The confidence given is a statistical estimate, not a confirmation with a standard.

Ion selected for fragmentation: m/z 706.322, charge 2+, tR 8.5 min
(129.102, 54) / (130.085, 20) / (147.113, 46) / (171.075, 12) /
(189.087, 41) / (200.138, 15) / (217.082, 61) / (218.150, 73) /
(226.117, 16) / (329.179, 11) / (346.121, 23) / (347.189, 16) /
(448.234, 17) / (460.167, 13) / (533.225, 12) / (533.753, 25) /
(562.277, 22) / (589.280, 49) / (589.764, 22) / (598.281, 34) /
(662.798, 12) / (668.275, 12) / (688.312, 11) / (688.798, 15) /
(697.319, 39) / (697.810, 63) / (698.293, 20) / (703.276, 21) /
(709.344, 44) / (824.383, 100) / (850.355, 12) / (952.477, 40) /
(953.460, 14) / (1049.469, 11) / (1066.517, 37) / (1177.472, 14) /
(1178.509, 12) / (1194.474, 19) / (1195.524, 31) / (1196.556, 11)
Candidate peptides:
1. SEENKDFNTEAK (0.99)
Modifications: none | Backbone bonds with an ion: 11 of 11 | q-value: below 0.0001 | Organism: Cellulophaga lytica | Observed mass: 1410.629 Da | Order not shown by the fragments: none
Peak assignments:
147.113 y1
218.150 y2
347.189 y3
448.234 y4
562.277 y5
709.344 y6
824.383 y7
952.477 y8
1066.517 y9
533.753 y9^2
598.281 y10^2
662.798 y11^2
217.082 b2
346.121 b3
460.167 b4
703.276 b6
850.355 b7
533.225 b9^2
1194.474 b10
129.102 y1-18
130.085 y1-17
200.138 y2-18
329.179 y3-18
1049.469 y9-17
1178.509 y10-17
589.280 y10-18^2
589.764 y10-17^2
1177.472 b10-17
189.087 a2
697.319 p-18^2
697.810 p-17^2

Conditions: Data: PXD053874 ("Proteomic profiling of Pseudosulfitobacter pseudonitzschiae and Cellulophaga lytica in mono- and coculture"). The study covers Cellulophaga lytica and Pseudosulfitobacter pseudonitzschiae. Sample details: material: cells from agar colonies; medium: RMAR agar (1.2% agar). enzyme=trypsin. The spectra come from Orbitrap Exploris 480, and fragmentation was by HCD.